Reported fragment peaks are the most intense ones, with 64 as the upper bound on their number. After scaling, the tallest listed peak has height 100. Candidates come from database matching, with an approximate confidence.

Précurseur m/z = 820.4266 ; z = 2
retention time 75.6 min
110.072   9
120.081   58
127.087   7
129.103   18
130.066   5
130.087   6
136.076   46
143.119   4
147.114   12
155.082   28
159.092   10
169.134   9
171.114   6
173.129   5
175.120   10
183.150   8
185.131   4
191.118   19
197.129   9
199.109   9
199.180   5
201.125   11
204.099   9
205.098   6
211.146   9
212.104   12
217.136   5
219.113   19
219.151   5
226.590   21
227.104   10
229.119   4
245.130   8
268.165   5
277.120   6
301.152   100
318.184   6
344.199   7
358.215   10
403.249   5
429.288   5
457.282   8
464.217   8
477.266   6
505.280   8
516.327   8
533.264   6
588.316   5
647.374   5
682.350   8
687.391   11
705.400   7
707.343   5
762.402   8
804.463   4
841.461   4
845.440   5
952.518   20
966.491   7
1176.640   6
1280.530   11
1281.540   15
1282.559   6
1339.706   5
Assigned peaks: 301.15 is y(4), 136.08 is immonium Y, 212.10 is GGP internal, 204.10 is y(3), 464.22 is y(5), 966.49 is b(11), 171.11 is b(2), 1176.64 is b(13), 1339.71 is b(14), 268.17 is GPL internal, 143.12 is a(2)
Call: IGGGPLGEGLDPLYPGGA - 70%

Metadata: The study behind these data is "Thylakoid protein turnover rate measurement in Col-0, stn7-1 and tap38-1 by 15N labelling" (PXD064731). Sample origin: Arabidopsis thaliana. Conditions of this sample: strain: Col-0; genotype: wild type; treatment: 15N metabolic labelling. Cleaved with trypsin. Setup: Orbitrap Exploris 240, HCD.